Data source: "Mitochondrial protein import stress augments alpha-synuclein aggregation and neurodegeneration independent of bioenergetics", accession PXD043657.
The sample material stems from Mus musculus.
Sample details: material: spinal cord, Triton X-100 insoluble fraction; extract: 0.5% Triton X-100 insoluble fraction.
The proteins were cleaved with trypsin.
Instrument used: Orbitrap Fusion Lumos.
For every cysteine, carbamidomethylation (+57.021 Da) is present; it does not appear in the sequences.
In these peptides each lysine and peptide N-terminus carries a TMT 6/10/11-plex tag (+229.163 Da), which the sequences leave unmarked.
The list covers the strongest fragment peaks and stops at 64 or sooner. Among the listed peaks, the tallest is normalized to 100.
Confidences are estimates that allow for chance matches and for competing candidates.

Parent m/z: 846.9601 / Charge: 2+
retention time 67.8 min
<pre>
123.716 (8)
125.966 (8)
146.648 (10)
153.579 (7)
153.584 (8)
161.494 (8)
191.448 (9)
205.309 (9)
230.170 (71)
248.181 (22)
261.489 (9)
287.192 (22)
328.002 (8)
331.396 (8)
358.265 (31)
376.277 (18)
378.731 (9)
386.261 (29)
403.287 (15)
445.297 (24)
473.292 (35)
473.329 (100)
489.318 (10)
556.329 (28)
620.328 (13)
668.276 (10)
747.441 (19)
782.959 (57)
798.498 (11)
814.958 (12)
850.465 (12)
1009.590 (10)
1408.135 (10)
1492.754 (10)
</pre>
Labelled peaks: intact tag 230.170, b1 287.192, a2 358.265, y1 376.277, b2 386.261, a3 445.297, b3 473.292, y2 473.329, b4-CH4SO 556.329, b4 620.328, y5-CH4SO 798.498, precursor-CH4SO²⁺ 814.958, y7-CH4SO 1009.590
Candidates: {"GVSM(+15.99)PNM(+15.99)LEPK": "near certain, 99%"}
Modified residues: oxidation on M4 and oxidation on M7
Mass error: +3.8 ppm
Intensity explained: 60%
Bonds covered: 6 of 10
Protein match: Actin-binding LIM protein 1 (Ablim1, Q8K4G5)
Protein positions: 787-797
Organism: Mus musculus